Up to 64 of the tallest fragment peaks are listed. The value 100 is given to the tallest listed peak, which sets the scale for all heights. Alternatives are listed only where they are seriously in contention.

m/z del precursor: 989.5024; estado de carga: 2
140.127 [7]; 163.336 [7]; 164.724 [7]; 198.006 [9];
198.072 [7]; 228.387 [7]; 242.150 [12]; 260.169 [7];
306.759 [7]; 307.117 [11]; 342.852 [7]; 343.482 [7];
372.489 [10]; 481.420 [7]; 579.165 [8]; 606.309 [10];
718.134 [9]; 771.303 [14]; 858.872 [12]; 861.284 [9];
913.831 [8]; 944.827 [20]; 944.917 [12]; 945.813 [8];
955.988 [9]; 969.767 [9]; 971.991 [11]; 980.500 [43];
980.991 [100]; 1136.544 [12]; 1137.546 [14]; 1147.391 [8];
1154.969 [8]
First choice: QLIETEKGSVEASTTQEK [uncertain]
Neutral mass: 1976.990 Da
Explained peaks:
ion	m/z
b2+	242.150
y5+	606.309
precursor-H2O++	980.500
precursor-NH3++	980.991
y11+	1136.544
y11+ 13C	1137.546

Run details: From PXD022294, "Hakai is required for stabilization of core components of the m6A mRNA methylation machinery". Organism: Drosophila melanogaster. Sample conditions: strain: S2R+; material: cells; genotype: control knockdown (lacZ dsRNA). Protease for the digest: trypsin. Instrument: Q Exactive Plus, HCD.